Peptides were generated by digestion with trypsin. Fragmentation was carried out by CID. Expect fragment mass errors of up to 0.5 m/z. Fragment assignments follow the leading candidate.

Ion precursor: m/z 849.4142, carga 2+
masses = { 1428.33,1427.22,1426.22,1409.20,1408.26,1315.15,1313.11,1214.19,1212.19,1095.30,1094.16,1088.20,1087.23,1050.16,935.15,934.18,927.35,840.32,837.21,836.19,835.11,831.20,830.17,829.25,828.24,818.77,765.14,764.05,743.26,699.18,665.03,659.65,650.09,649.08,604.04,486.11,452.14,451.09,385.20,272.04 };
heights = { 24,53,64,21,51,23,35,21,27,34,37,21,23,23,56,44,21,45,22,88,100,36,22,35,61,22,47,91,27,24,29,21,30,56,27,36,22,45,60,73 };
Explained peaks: y2 +PR at 272.04 | y3 +L at 385.20 | y4 +T at 486.11 | y5 +Y at 649.08 | y7 +AD at 835.11 | y9 +C(+57.02)V at 1094.16 | y12++ +EDF at 743.26 | b5 at 604.04 | b10 at 1212.19 | b11 +T at 1313.11 | b12 +L at 1426.22 | y6 or b6 at 764.05 | y8 or b8 at 934.18 | prec-H2O++ at 840.32 | y5 13C at 650.09 | b12 13C at 1427.22
Sequence: IVEDFC(+57.02)VADYTLPR, 99%
Modified residues: carbamidomethylation on C6; Formula: C76H116N18O24S; Matched intensity: 50%; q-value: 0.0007; Observed mass: 1696.814 Da; Stretches of unproven order: I1-V2, E3-F5, C6-V7, A8-D9, P13-R14